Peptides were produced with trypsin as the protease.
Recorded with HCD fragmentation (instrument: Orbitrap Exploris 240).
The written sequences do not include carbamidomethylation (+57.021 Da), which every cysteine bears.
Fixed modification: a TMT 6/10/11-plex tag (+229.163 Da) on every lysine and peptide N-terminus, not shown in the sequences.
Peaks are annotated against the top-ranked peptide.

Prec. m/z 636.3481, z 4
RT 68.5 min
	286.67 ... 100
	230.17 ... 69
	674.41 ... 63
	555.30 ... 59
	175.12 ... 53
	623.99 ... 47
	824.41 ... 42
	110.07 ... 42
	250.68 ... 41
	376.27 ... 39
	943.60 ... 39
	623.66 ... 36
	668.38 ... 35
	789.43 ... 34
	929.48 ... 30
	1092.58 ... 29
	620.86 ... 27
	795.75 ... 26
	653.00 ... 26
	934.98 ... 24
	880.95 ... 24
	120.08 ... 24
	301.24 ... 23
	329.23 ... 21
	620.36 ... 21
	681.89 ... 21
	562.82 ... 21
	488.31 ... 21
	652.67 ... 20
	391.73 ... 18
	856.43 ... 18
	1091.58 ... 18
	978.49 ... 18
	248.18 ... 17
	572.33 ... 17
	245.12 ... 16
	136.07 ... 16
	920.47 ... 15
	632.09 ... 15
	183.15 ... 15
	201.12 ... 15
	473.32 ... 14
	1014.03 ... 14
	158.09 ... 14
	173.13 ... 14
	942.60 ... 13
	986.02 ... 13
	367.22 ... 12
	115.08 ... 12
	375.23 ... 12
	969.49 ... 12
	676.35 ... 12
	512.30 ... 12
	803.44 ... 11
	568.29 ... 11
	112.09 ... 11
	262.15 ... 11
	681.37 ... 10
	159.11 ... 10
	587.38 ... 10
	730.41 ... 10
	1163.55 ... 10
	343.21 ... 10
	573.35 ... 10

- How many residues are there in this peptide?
  A total of 21 residues.

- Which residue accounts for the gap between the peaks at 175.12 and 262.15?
  The residue matching the gap of 87.03 is serine (S), residue mass 87.03.

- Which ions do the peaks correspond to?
  175.12  y(1) +R
262.15  y(2) +S
375.23  y(3) +I
488.31  y(4) +I
587.38  y(5) +V
674.41  y(6) +S
789.43  y(7) +D
920.47  y(8) +M
1163.55  y(10) +NE
824.41  y(15)++
880.95  y(16)++ +L
929.48  y(17)++ +P
986.02  y(18)++ +I
572.33  b(3) +ARD
286.67  b(3)++
343.21  b(4)++ +I
391.73  b(5)++ +P
512.30  b(8)++ +LGA
562.82  b(9)++ +T
934.98  b(15)++
623.66  b(15)+++
978.49  b(16)++ +S
652.67  b(16)+++
158.09  y(1)-NH3
245.12  y(2)-NH3
555.30  b(3)-NH3
668.38  b(4)-NH3
681.89  b(11)-NH3++
803.44  b(13)-NH3++
969.49  b(16)-H2O++
632.09  prec-NH3++++
173.13  int TV-CO
201.12  int TV
112.09  imm. R-NH3
230.17  tag ion
623.99  b(15)+++ iso1
653.00  b(16)+++ iso1

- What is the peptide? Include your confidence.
  ARDIPLGATVRNEMDSVIISR, 0.99

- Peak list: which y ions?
  y1, y2, y3, y4, y5, y6, y7, y8, y10, y15, y16, y17 and y18.